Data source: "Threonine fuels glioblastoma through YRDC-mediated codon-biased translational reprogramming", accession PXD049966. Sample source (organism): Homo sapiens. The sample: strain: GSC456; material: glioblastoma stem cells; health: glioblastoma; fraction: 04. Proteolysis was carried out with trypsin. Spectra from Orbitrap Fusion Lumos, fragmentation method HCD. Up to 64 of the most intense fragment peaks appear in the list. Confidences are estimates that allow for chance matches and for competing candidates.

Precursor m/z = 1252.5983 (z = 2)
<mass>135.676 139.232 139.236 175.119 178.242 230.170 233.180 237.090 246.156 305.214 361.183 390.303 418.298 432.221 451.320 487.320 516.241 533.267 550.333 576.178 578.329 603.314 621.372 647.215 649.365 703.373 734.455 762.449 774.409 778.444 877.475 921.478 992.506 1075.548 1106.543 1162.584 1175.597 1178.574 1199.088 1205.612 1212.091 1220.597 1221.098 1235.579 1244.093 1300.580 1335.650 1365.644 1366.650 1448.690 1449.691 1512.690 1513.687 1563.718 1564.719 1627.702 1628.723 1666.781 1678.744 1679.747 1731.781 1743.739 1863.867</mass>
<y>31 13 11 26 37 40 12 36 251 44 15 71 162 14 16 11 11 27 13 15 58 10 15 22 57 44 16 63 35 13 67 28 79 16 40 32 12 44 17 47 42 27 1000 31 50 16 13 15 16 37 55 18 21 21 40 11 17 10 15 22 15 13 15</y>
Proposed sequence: (+304.21)-IC(+57.02)ALDDNVC(+57.02)M(+15.99)AFAGLTADAR 99%
PTMs: a TMTpro tag on the N-terminus, carbamidomethylation on C2, carbamidomethylation on C9 and oxidation on M10
Formula: C98[13C]7H171N27[15N]2O35S3
Monoisotopic mass: 2503.1830 Da
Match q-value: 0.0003
Source protein: Proteasome subunit alpha type-7 (PSMA7, O14818)
Taxon: Homo sapiens
Order not shown by the fragments: G14-L15
Fragment assignments: y1 175.12, y2 246.16, y3 361.18, y4 432.22, y5 533.27, y7 703.37, y8 774.41, y9 921.48, b1 418.30, b2 578.33, b3 649.37, b4 762.45, b5 877.48, b6 992.51, b7 1106.54, b8 1205.61, b9 1365.64, b10 1512.69, y5-NH3 516.24, y11-CH4SO 1075.55, y12-CH4SO 1235.58, y14-CH4SO 1448.69, y15-CH4SO 1563.72, y16-CH4SO 1678.74, b12-CH4SO 1666.78, a1 390.30, a2 550.33, a3 621.37, a4 734.46, precursor-CH4SO^2+ 1220.60, precursor-NH3^2+ 1244.09, intact tag 305.21, b9 isotope 1366.65, y14-CH4SO isotope 1449.69, b10 isotope 1513.69, y15-CH4SO isotope 1564.72, y16-CH4SO isotope 1679.75